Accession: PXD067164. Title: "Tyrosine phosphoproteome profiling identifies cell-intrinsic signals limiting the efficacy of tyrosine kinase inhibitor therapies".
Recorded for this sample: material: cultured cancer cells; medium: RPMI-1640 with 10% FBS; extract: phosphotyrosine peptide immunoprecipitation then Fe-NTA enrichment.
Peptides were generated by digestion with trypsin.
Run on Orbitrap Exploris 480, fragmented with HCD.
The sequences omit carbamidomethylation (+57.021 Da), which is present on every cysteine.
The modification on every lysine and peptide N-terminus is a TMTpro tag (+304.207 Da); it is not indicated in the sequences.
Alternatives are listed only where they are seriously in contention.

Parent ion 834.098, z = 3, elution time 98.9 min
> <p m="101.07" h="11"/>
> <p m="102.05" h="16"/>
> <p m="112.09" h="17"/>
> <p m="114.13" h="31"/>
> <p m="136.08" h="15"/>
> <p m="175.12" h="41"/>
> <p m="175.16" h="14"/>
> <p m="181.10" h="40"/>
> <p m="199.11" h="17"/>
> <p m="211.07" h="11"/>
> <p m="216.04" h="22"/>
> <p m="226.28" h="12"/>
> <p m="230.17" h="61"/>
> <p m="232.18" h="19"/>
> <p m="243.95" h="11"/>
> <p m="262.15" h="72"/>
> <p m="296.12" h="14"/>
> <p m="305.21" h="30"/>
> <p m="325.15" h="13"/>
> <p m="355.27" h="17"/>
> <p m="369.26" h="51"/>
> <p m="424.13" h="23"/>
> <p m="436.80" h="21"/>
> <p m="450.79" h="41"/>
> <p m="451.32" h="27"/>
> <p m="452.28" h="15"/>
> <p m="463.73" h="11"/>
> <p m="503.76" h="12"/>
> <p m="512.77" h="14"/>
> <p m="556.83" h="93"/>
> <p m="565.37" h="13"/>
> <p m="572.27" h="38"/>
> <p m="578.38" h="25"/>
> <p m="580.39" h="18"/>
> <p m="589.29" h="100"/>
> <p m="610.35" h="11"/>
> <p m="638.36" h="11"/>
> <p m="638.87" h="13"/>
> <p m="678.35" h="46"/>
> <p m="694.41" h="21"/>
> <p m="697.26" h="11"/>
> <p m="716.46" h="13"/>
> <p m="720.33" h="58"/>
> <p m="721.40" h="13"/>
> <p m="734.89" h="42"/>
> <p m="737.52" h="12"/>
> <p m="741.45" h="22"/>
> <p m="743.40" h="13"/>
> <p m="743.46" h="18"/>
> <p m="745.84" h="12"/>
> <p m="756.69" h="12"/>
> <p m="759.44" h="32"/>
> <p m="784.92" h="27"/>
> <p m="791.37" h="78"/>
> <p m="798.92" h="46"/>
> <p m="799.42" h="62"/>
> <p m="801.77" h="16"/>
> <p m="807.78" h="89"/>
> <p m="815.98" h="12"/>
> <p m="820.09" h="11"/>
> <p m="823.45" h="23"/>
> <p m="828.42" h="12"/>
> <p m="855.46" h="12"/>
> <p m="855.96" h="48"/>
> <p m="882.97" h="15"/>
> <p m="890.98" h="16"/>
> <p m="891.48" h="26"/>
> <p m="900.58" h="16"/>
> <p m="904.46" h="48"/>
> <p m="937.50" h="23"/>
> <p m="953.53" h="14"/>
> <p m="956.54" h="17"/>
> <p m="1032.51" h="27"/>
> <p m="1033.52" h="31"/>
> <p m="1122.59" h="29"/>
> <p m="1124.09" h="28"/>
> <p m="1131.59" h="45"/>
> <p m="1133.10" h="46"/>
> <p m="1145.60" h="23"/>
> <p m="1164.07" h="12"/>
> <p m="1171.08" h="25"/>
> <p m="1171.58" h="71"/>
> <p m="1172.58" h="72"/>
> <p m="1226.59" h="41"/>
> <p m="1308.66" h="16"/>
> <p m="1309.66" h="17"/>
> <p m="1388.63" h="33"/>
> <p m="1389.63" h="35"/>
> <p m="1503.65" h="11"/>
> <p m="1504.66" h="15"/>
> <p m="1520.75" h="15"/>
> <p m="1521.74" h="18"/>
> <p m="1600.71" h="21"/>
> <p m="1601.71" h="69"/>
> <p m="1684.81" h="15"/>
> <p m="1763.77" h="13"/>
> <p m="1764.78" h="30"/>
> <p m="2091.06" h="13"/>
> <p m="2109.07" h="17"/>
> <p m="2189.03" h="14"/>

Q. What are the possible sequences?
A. KYPDY(+79.97)IQIAMPTESR [high, 99%]

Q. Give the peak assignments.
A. y5 (589.29); b4^2 (556.83); y7 (791.37); y2 (262.15); b7^2 isotope (799.42); y6 (720.33); b1^2 (369.26); y8 (904.46); b5^2 (678.35); b7^2 (798.92); b6^2 (734.89); b2^2 (450.79); y1 (175.12); y5-NH3 (572.27); y11 isotope (1389.63); y11 (1388.63); y9 isotope (1033.52); intact tag (305.21); y9 (1032.51); b9^2 isotope (891.48); y10 (1145.60); immonium Y(ph) (216.04); y13 (1600.71); immonium R-NH3 (112.09); immonium E (102.05); b2 (900.58); b9^2 (890.98); immonium Y (136.08); y12 isotope (1504.66); y14 (1763.77); b8^2 (855.46); b1 (737.52); precursor-NH3^3 (828.42); immonium Q (101.07); internal-PDY(+79.97)IQ (697.26); y12 (1503.65)

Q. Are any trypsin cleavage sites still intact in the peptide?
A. The peptide has 1, after K1.